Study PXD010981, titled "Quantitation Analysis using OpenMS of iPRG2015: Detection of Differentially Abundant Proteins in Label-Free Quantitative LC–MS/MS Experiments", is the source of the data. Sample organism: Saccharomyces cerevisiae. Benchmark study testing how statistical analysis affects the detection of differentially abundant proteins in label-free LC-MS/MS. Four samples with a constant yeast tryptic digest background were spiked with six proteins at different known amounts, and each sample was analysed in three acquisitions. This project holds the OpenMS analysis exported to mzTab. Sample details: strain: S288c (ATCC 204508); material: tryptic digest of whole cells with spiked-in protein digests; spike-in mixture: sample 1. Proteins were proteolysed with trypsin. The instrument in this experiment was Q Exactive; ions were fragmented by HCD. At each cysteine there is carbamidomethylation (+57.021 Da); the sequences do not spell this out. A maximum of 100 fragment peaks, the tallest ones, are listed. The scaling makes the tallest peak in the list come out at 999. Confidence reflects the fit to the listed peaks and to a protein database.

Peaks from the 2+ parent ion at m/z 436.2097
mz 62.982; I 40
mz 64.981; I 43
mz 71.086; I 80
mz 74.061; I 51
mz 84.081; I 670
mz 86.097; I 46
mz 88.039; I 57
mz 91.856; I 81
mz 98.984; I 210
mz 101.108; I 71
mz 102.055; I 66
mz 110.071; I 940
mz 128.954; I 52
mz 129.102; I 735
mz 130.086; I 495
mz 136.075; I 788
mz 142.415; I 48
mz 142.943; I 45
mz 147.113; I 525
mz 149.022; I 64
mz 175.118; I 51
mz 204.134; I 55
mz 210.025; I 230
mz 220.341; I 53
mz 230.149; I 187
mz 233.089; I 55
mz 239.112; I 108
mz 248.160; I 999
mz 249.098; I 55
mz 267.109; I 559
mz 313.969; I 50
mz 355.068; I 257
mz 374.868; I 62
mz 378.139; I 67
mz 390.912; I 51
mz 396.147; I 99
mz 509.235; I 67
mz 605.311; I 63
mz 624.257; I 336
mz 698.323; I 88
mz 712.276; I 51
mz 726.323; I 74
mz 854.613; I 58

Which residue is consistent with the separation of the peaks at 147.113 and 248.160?
Subtraction gives 101.047, which matches the residue mass of threonine (T) (101.048).

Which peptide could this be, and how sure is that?
HEEIDTK
Confidence in the match: 0.99

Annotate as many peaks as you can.
* 74.061 = Imm-T
* 84.081 = Imm-K-NH3
* 86.097 = Imm-L/I
* 88.039 = Imm-D
* 101.108 = Imm-K
* 102.055 = Imm-E
* 110.071 = Imm-H
* 129.102 = y1-H2O
* 130.086 = y1-NH3
* 147.113 = y1
* 230.149 = y2-H2O
* 239.112 = a2
* 248.160 = y2
* 249.098 = b2-H2O
* 267.109 = b2
* 378.139 = b3-H2O
* 396.147 = b3
* 509.235 = b4
* 605.311 = y5
* 624.257 = b5